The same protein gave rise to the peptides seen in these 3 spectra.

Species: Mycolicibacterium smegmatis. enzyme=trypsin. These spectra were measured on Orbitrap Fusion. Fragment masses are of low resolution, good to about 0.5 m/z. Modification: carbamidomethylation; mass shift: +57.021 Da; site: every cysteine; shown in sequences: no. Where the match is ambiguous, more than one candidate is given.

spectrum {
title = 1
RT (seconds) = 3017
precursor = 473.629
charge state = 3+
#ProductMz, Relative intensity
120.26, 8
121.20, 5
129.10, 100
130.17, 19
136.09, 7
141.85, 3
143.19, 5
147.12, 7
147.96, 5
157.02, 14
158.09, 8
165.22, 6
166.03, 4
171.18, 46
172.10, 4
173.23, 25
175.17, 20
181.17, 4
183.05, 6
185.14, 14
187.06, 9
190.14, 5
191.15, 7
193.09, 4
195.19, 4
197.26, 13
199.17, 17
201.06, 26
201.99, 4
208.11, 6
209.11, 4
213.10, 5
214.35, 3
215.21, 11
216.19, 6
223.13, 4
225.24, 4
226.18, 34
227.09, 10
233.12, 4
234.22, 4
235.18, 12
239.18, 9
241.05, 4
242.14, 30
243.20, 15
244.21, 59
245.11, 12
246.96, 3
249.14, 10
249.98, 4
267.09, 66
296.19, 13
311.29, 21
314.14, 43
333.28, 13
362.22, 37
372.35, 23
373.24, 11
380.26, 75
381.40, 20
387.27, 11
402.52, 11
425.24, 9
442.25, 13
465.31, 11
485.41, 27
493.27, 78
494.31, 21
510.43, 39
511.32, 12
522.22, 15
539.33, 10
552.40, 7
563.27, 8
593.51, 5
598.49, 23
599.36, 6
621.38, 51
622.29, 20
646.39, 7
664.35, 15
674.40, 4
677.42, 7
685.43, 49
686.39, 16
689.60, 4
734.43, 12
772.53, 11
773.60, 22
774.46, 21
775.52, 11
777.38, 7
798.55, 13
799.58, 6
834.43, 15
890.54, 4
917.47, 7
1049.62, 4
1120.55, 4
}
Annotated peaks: y(1) 147.12; y(2) 244.21; y(3) 372.35; y(4) 485.41; y(5) 598.49; y(6) 685.43; y(7) 798.55; b(3) 380.26; b(4) 493.27; b(5) 621.38; b(5)++ 311.29; b(6) 734.43; b(11)+++ 425.24; y(1)-H2O 129.10; y(2)-H2O 226.18; b(2)-H2O 249.14; b(3)-H2O 362.22; a(2) 239.18; a(4) 465.31; b(2) or y(7)+++ 267.09; b(3) 13C 381.40; b(4) 13C 494.31; y(5) 13C 599.36; b(5) 13C 622.29; y(6) 13C 686.39; y(7) 13C 799.58
Peptide candidates: {"HEILQLSLLKPK": "99%"}

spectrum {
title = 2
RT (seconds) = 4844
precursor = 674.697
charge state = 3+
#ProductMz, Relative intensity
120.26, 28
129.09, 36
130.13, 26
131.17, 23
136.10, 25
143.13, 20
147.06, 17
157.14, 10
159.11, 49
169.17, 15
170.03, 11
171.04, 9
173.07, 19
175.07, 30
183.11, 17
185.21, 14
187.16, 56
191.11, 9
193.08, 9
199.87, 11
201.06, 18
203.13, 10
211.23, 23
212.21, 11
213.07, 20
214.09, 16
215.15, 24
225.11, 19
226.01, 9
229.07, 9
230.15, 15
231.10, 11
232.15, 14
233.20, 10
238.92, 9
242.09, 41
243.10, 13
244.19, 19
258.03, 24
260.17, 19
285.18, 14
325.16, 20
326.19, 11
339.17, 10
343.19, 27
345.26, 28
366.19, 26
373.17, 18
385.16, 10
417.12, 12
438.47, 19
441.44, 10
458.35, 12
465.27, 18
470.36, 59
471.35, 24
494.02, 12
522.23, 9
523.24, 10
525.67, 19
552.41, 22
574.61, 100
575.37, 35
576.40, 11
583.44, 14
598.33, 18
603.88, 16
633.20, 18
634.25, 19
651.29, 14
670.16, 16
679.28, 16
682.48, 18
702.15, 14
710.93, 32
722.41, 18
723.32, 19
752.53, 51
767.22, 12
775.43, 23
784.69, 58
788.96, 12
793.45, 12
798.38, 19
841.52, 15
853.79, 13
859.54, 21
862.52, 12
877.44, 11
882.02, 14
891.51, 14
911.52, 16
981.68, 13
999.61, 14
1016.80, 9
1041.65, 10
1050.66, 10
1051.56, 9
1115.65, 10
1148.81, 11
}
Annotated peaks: y(1) 147.06; y(2) 260.17; y(3) 373.17; y(3)++ 187.16; y(4) 470.36; y(5) 583.44; y(7) 841.52; y(9) 999.61; b(2) 229.07; b(3) 366.19; b(4) 465.27; b(5) 552.41; b(7) 722.41; b(8) 793.45; b(17)++ 882.02; y(1)-H2O 129.09; y(2)-H2O 242.09; b(8)-H2O 775.43; a(2) 201.06; b(6) or y(12)++ 651.29; y(4) 13C 471.35
Peptide candidates: {"DLHVSVAATEGTEEIPILK": "99%"}

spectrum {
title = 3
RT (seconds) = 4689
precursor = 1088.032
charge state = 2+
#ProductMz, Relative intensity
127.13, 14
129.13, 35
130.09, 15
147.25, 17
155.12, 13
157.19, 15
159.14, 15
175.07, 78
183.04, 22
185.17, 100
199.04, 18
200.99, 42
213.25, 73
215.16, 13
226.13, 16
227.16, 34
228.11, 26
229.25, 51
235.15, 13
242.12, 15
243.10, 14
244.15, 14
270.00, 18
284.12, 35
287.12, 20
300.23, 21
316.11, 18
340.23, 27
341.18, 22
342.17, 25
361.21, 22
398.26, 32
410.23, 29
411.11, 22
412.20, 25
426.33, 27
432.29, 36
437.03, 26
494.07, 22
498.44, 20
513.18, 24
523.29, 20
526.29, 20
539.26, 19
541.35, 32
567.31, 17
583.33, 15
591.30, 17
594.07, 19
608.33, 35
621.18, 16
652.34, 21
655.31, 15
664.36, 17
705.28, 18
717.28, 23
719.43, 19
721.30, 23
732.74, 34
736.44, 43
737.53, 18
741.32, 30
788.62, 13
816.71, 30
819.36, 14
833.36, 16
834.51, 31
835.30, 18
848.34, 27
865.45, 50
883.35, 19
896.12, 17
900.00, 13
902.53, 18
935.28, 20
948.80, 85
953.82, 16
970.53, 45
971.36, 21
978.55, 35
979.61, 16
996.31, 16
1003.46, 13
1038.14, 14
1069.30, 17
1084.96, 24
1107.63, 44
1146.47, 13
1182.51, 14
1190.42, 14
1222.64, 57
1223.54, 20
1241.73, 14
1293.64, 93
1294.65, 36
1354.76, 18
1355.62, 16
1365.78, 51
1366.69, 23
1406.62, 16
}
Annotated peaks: y(1) 175.07; y(5) 608.33; y(6) 736.44; y(7) 865.45; y(8) 978.55; y(9) 1107.63; y(10) 1222.64; y(11) 1293.64; y(12) 1406.62; b(2) 213.25; b(3) 342.17; y(1)-H2O 157.19; y(5)-NH3 591.30; y(6)-NH3 719.43; a(2) 185.17; y(6) 13C 737.53; y(8) 13C 979.61; y(10) 13C 1223.54; y(11) 13C 1294.65
Peptide candidates: {"IVESGGPELADELEQNGYVR": "99%"}

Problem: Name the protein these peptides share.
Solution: FeS assembly ATPase SufC (sufC, A0QX01).

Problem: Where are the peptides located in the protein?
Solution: DLHVSVAATEGTEEIPILK (8-26), HEILQLSLLKPK (158-169), IVESGGPELADELEQNGYVR (229-248).

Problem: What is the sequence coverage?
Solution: 20% (51 of 257 residues).